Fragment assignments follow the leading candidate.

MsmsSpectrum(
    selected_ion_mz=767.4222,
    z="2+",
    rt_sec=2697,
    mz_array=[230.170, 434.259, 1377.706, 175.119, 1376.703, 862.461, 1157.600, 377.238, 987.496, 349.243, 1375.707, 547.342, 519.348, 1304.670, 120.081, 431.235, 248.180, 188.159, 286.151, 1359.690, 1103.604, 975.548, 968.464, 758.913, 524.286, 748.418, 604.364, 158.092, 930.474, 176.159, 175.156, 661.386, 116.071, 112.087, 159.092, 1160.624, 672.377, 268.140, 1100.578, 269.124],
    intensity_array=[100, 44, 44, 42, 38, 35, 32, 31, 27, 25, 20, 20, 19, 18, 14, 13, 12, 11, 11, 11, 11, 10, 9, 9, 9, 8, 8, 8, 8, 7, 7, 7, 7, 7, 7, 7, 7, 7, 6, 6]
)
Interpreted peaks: {"R-NH3 immonium": 112.087, "F immonium": 120.081, "y1-NH3+": 158.092, "y1+": 175.119, "whole tag": 230.170, "y2-NH3+": 286.151, "a1+": 349.243, "b1+": 377.238, "y4+": 431.235, "b2+": 434.259, "a3+": 519.348, "b3+": 547.342, "b4+": 604.364, "b5+": 661.386, "y6+": 672.377, "b6+": 748.418, "precursor-NH3++": 758.913, "b7+": 862.461, "y9+": 930.474, "b8+": 975.548, "y10+": 987.496, "y11+": 1100.578, "b9+": 1103.604, "y12+": 1157.600, "b10+": 1160.624}
Likeliest peptide: [TMT6plex]-FGIGGSNLQGAQR 99%
Mods: a TMT 6/10/11-plex tag on the N-terminus; Formula: C63[13C]4H109N20[15N]O20; Calculated monoisotopic mass: 1532.8262 Da; Precursor mass error: +2.4 ppm; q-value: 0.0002; Neutral mass: 1532.830 Da

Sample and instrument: Peptides were produced with trypsin as the protease.